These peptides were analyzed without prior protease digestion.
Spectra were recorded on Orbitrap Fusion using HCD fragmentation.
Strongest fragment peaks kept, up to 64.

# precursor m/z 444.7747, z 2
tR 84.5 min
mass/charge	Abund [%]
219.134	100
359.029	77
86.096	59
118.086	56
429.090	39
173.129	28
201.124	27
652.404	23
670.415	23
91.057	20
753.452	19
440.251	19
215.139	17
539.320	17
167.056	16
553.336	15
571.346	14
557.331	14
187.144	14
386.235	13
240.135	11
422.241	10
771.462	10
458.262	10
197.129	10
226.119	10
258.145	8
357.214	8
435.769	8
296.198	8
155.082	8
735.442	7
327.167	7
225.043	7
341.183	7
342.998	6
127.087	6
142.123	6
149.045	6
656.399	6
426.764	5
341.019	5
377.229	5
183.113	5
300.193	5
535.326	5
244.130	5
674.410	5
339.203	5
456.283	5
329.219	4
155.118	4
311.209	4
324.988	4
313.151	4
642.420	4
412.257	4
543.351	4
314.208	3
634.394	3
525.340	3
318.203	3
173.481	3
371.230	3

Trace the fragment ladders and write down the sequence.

For precursor m/z 444.7747 and charge 2+: neutral mass 887.535 Da.

Reading the y ions from the C-terminus, with water plus a proton (19.018) as the start:
y1 118.086: +99.068 = V
y2 219.134: +101.048 = T
y3 318.203: +99.069 = V
y 674.410: +356.207 = residues not identified by this step
Subtracting the last y ion from MH+: 214.13 = a gap (could be L/I + T, in either order)

b ions, from the N-terminus, starting at a proton (1.007):
b2 215.139: +214.132 = a gap (could be L/I + T, in either order)
b3 314.208: +99.069 = V
b4 371.230: +57.022 = G
b5 458.262: +87.032 = S
b6 571.346: +113.084 = L/I
b7 670.415: +99.069 = V
b8 771.462: +101.047 = T
From the last b ion up to MH+ less water: 99.07 = V

From these steps alone: <214.132>VGSLVTV. Mass does not tell L from I, so L stands for either.

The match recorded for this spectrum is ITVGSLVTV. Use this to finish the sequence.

IT accounts for the 214.132 gap (calc. 214.132).
Its calculated mass is 887.533 Da, and the precursor gives 887.535.

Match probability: 0.99
Explained peaks:
y1	118.086
y2	219.134
y3	318.203
y7	674.410
b2	215.139
b3	314.208
b4	371.230
b5	458.262
b6	571.346
b7	670.415
b8	771.462
y2-H2O	201.124
y3-H2O	300.193
y6-H2O	557.331
y7-H2O	656.399
b2-H2O	197.129
b3-H2O	296.198
b5-H2O	440.251
b6-H2O	553.336
b7-H2O	652.404
b8-H2O	753.452
a2	187.144
a6	543.351
a7	642.420
p-H2O^2+	435.769
internal VGS-H2O	226.119
internal TVG-H2O	240.135
internal VGS	244.130
internal TVG	258.145
internal VGSL	357.214
imm(L/I)	86.096